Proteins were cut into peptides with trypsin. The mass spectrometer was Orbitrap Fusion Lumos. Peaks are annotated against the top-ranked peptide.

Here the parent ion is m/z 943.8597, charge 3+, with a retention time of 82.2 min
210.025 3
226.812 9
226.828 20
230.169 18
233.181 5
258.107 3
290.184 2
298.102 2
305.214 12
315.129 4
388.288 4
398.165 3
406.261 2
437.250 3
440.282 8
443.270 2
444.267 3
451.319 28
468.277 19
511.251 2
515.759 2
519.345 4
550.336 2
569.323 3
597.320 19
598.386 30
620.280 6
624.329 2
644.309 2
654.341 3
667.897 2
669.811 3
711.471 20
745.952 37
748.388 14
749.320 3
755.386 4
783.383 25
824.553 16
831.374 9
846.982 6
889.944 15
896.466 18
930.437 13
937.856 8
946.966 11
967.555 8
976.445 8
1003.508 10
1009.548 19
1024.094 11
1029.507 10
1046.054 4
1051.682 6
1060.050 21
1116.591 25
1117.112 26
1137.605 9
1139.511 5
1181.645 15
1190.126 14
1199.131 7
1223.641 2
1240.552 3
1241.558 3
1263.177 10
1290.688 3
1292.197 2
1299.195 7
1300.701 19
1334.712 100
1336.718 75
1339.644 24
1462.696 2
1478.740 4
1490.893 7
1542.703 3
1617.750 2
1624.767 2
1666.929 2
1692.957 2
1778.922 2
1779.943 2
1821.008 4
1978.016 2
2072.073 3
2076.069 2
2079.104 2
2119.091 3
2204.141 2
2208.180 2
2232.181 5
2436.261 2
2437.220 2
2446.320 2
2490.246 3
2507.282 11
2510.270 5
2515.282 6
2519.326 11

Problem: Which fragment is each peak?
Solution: cleaved tag = 305.21 | int(PGEN) = 398.17 | a1+ = 440.28 | y1+ = 451.32 | b1+ = 468.28 | int(PGENI) = 511.25 | a2+ = 569.32 | b2+ = 597.32 | y2+ = 598.39 | int(PGENIL) = 624.33 | b3+ = 654.34 | y9++ = 667.90 | y3+ = 711.47 | y10++ = 745.95 | b10++ = 748.39 | a4+ = 755.39 | b4+ = 783.38 | y4+ = 824.55 | y12++ = 846.98 | b13++ = 889.94 | b5+ = 896.47 | parent-H2O+++ = 937.86 | b14++ = 946.97 | y14++ = 967.56 | b15++ = 1003.51 | b6+ = 1009.55 | y15++ = 1024.09 | y6+ = 1051.68 | b16++ = 1060.05 | b17++ = 1116.59 | b7+ = 1137.61 | y18++ = 1181.65 | b18++ = 1190.13 | b10-NH3+ = 1478.74 | y10+ = 1490.89 | y12+ = 1692.96 | y13+ = 1821.01 | b16+ = 2119.09 | b17+ = 2232.18

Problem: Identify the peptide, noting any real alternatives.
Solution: [+304.2071]-YEGEIIQSDRPGENILLFK[+304.2071]
Certainty: almost certain

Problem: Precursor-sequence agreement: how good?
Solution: Referenced to the computed m/z of 943.8596, the error is +0.1 ppm.

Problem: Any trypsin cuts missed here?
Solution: It has none.